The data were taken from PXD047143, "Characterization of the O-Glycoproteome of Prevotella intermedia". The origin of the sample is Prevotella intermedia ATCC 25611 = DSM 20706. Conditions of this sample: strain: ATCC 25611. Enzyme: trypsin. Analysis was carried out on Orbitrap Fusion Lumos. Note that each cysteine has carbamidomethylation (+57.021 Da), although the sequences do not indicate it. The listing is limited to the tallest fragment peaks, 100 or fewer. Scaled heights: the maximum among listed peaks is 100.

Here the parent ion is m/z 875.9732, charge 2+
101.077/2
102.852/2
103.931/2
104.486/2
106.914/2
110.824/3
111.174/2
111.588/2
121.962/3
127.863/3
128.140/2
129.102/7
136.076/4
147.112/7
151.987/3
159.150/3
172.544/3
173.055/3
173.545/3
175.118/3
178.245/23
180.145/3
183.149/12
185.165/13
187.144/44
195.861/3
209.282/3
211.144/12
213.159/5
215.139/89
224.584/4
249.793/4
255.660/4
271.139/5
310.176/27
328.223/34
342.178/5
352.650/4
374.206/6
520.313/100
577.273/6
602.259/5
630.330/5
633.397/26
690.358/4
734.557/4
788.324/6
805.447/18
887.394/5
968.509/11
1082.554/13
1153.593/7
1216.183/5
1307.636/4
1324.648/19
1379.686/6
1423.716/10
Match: TLIVGNANYGDIPIYK
Confidence: 99%
Mods: none
Elemental formula: C81H127N19O24
Precursor error: +1.0 ppm
Explained intensity: 78%
Matched peaks:
| m/z | ion |
|---|---|
| 147.112 | y1 |
| 310.176 | y2 |
| 520.313 | y4 |
| 633.397 | y5 |
| 805.447 | y7 |
| 968.509 | y8 |
| 1082.554 | y9 |
| 1153.593 | y10 |
| 1324.648 | y12 |
| 1423.716 | y13 |
| 215.139 | b2 |
| 328.223 | b3 |
| 129.102 | y1-H2O |
| 1307.636 | y12-NH3 |
| 187.144 | a2 |
| 173.055 | GD internal |
| 183.149 | IP-CO internal |
| 185.165 | IV-CO internal |
| 211.144 | IP internal |
| 213.159 | IV internal |
| 271.139 | VGN internal |
| 342.178 | VGNA internal |
| 374.206 | PIY internal |
| 136.076 | immonium Y |